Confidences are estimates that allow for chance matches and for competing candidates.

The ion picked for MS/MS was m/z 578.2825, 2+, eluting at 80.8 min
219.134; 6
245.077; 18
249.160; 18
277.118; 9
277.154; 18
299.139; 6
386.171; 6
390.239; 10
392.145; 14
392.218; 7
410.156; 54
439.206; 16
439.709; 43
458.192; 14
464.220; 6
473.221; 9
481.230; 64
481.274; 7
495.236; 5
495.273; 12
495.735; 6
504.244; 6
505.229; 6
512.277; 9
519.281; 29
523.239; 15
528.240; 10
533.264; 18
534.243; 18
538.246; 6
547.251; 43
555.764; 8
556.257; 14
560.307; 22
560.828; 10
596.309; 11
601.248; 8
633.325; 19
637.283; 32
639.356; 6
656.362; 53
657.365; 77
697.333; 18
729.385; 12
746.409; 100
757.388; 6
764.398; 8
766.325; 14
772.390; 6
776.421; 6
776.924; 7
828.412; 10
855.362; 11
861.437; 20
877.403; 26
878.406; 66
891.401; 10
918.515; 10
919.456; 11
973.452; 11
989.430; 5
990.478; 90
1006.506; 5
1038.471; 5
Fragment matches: {"249.160": "a2", "277.118": "y2-H2O", "277.154": "b2", "390.239": "b3", "392.145": "y3-H2O", "410.156": "y3", "505.229": "y4-H2O", "519.281": "b4", "523.239": "y4", "633.325": "b5", "637.283": "y5", "729.385": "b6-NH3", "746.409": "b6", "766.325": "y6", "861.437": "b7", "973.452": "b8-NH3", "990.478": "b8"}
Top candidate: LYLENIDEF
P(correct): 0.99
Next best: none found
Share of listed intensity explained: 38%
Species: Homo sapiens
Observed mass: 1154.550 Da
Residues the ladder does not order: L1-Y2

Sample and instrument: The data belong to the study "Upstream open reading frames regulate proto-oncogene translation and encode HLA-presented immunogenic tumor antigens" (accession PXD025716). This one is from Homo sapiens. Immunopeptidome study searching for HLA class I ligands derived from upstream open reading frames (uORFs) in malignant and benign tissues to find tumor-associated antigens. This deposit holds only benign CD34-enriched hematopoietic progenitor cells from five donors, each measured in 3 to 5 technical replicate injections. Conditions of this sample: material: CD34-enriched hematopoietic progenitor cells from mobilized blood; clinical group: benign (no hematological malignancy); extract: HLA class I peptides (W6/32 immunoaffinity); method: nano-LC-MS/MS, Orbitrap Fusion Lumos, CID, positive. The analysis was done without digesting the sample with a protease. For these spectra the fragmentation method was CID.